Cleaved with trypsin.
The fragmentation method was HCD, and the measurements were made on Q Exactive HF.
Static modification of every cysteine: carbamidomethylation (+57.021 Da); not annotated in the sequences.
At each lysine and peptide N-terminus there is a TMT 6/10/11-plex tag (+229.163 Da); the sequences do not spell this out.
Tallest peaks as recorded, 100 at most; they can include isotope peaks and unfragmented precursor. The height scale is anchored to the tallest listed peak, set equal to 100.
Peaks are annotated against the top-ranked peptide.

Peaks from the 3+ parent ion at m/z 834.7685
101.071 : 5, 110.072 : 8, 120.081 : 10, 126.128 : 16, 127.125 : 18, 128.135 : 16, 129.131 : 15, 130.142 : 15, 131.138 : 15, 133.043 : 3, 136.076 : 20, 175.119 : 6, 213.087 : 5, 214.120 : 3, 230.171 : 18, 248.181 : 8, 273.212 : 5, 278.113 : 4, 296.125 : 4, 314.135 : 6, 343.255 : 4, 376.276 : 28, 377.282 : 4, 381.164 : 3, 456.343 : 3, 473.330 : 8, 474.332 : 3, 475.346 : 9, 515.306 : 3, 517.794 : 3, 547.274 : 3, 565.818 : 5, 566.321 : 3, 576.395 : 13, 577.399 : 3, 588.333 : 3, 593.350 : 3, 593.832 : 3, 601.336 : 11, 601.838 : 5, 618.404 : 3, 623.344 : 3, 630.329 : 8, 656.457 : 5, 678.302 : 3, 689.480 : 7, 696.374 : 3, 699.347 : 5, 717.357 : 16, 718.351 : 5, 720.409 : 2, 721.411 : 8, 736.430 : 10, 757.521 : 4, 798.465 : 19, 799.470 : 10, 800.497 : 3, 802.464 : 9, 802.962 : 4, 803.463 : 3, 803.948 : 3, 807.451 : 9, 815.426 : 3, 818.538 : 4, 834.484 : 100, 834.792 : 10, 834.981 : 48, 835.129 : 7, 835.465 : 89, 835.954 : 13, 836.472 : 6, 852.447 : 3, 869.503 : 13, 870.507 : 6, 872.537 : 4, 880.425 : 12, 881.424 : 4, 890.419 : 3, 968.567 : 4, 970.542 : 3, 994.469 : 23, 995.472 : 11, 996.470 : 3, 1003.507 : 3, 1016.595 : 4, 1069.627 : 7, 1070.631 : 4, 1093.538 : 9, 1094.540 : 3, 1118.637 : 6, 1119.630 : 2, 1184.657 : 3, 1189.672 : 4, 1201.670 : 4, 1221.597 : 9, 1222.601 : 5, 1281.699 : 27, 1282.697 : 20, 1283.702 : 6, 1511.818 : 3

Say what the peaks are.
175.12 -> y1; 588.33 -> y4; 798.47 -> y6; 869.50 -> y7; 968.57 -> y8; 1069.63 -> y9; 1184.66 -> y10; 1281.70 -> y11; 515.31 -> b3; 630.33 -> b4; 717.36 -> b5; 880.43 -> b6; 994.47 -> b7; 1093.54 -> b8; 1221.60 -> b9; 696.37 -> y12-H2O^2; 699.35 -> b5-H2O; 273.21 -> a1; 296.13 -> int(PDT-H2O); 314.14 -> int(PDT); 101.07 -> imm(Q); 136.08 -> imm(Y); 230.17 -> tag ion; 126.13 -> reporter; 127.13 -> reporter; 128.14 -> reporter; 129.13 -> reporter; 130.14 -> reporter; 131.14 -> reporter; 799.47 -> y6 13C; 870.51 -> y7 13C; 881.42 -> b6 13C; 995.47 -> b7 13C; 996.47 -> b7 13C2; 1070.63 -> y9 13C; 1094.54 -> b8 13C; 1222.60 -> b9 13C; 1282.70 -> y11 13C; 1283.70 -> y11 13C2

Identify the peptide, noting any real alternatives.
AVDDSYNVQPDTVAPIWNLR
Confidence: very strong

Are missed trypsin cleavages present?
None were missed.

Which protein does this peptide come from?
Sulfite oxidase, mitochondrial (Suox, Q07116), residues 511 to 530.